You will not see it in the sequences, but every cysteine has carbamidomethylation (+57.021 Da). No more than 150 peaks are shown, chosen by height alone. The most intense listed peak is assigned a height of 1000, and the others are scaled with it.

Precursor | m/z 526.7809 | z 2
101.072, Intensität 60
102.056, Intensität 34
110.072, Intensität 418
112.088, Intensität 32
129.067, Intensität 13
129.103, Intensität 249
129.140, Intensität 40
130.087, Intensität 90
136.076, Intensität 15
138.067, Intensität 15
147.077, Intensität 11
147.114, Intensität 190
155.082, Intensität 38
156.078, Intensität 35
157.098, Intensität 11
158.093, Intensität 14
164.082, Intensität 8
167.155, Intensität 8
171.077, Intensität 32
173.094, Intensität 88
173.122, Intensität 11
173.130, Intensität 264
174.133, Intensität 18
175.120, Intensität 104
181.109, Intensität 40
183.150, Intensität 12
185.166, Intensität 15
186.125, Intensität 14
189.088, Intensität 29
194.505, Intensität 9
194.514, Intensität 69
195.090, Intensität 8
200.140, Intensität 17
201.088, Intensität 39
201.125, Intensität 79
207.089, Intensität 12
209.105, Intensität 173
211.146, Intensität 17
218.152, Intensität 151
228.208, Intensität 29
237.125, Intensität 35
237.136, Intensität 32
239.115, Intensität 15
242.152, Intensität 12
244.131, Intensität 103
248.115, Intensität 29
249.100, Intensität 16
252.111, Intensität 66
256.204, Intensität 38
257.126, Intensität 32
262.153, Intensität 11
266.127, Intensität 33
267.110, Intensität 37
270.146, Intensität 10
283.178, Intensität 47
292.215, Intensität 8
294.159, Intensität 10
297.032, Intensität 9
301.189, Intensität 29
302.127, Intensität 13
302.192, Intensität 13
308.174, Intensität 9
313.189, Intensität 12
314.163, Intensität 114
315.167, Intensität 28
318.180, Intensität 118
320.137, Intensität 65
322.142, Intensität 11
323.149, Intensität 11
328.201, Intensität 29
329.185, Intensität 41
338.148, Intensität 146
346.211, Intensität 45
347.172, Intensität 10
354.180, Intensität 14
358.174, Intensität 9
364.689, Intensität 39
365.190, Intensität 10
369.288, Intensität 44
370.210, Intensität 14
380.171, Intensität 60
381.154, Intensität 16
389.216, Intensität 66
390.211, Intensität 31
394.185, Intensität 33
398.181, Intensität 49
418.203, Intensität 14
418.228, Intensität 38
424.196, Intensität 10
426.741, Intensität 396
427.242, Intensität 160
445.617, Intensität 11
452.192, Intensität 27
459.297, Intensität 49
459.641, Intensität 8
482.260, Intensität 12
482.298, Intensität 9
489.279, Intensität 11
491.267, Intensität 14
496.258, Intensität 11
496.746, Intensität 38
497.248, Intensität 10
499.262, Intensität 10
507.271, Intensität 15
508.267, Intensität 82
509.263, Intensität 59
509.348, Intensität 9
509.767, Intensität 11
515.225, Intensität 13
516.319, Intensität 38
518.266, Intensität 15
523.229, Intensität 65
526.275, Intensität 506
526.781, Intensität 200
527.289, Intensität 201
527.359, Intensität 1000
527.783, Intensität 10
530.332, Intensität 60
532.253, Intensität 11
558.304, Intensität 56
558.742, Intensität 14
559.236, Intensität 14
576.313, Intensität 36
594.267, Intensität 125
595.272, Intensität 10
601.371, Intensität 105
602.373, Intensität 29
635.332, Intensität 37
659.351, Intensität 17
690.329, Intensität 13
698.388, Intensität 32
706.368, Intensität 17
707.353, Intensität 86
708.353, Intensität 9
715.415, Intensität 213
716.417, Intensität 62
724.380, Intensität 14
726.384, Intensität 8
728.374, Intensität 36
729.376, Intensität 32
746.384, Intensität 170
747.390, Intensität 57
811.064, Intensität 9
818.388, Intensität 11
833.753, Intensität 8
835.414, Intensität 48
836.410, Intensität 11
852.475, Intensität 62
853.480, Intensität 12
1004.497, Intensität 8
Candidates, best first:
- AEHNAALQAK: 99%
Precursor mass error: +5.9 ppm
Explained intensity: 45%
Bond coverage: 9 of 9
From protein: Xyloside xylosyltransferase 1 (XXYLT1, Q8NBI6)
Measured neutral mass: 1051.547 Da
Interpreted peaks: 110.072 -> imm H, 426.741 -> y(8) 2+, 129.103 -> y(1)-H2O, 715.415 -> y(7), 526.781 -> p 2+, 147.114 -> y(1), 427.242 -> y(8) 2+ M+1, 218.152 -> y(2), 338.148 -> b(3), 594.267 -> b(6), 601.371 -> y(6), 130.087 -> y(1)-NH3, 173.094 -> a(2), 707.353 -> b(7), 201.125 -> y(2)-NH3, 252.111 -> internal HN, 320.137 -> b(3)-H2O, 523.229 -> b(5), 716.417 -> y(7) M+1, 852.475 -> y(8), 530.332 -> y(5), 101.072 -> imm Q, 459.297 -> y(4), 835.414 -> b(8), 346.211 -> y(3), 329.185 -> y(3)-NH3, 201.088 -> b(2), 418.228 -> y(8)-NH3 2+, 267.110 -> internal EH, 102.056 -> imm E, 394.185 -> internal HNAA, 257.126 -> internal NAA, 698.388 -> y(7)-NH3, 328.201 -> y(3)-H2O, 301.189 -> y(6) 2+, 602.373 -> y(6) M+1, 452.192 -> b(4), 200.140 -> y(2)-H2O, 249.100 -> internal EH-H2O, 381.154 -> internal EHN, 239.115 -> internal EH-CO, 518.266 -> p-NH3 2+, 354.180 -> b(7) 2+, 370.210 -> internal NAAL, 491.267 -> y(9) 2+, 690.329 -> b(7)-NH3, 242.152 -> internal LQ, 853.480 -> y(8) M+1, 313.189 -> internal ALQ, 482.260 -> y(9)-H2O 2+, 323.149 -> internal HNA, 818.388 -> b(8)-NH3, 424.196 -> a(4), 595.272 -> b(6) M+1, 708.353 -> b(7) M+1

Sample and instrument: Origin (species): Homo sapiens. Conditions of this sample: material: saliva; clinical group: healthy; fraction: 5. The peptides come from proteins digested with trypsin. Fragmentation: HCD.